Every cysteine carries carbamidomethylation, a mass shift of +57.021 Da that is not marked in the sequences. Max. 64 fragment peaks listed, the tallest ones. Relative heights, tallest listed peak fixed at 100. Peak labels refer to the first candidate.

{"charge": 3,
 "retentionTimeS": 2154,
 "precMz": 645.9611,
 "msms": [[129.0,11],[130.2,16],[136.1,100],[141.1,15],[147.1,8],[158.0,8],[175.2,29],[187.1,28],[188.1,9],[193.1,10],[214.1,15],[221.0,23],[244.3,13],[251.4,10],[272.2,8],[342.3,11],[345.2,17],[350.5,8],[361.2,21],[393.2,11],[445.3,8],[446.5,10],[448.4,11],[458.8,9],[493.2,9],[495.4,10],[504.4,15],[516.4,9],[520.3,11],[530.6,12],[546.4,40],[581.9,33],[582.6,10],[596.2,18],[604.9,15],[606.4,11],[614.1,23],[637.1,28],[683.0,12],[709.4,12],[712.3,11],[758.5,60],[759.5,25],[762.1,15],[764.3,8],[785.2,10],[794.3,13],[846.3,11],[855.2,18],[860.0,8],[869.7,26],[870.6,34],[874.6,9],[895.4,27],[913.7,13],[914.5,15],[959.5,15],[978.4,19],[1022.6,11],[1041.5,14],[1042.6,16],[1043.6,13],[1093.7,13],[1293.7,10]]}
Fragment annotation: 175.2 (y1 +R), 345.2 (y3 +VA), 546.4 (y5 +NS), 758.5 (y7 +PD), 1042.6 (y9 +M(+15.99)H), 614.1 (y11²⁺ +AI), 794.3 (y15²⁺), 1041.5 (b10), 785.2 (y15-H2O²⁺), 136.1 (immonium Y), 759.5 (y7 iso1), 1043.6 (y9 iso1)
Candidate: YGEGTAMAIM(+15.99)HPDNSVAR
Estimated confidence: highly likely
Modifications: oxidation on M10; Formula: C80H126N24O28S2; Theoretical neutral mass: 1934.8615 Da; Precursor mass error: -0.0 ppm; Share of listed intensity explained: 33%; Backbone bonds with an ion: 8 of 17; Residues whose order the peaks leave open: Y1-E3, G4-M7, A8-I9, P12-D13, N14-S15, V16-A17

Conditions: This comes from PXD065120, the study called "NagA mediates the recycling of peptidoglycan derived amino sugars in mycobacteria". The sample was sourced from Mycolicibacterium smegmatis. Sample details: material: whole cells; medium: Middlebrook 7H9; time: mid-exponential phase (OD600 0.8); genotype: wild type. The peptides come from proteins digested with trypsin. Spectra were acquired on Orbitrap Fusion. Fragment tolerance: 0.5 m/z.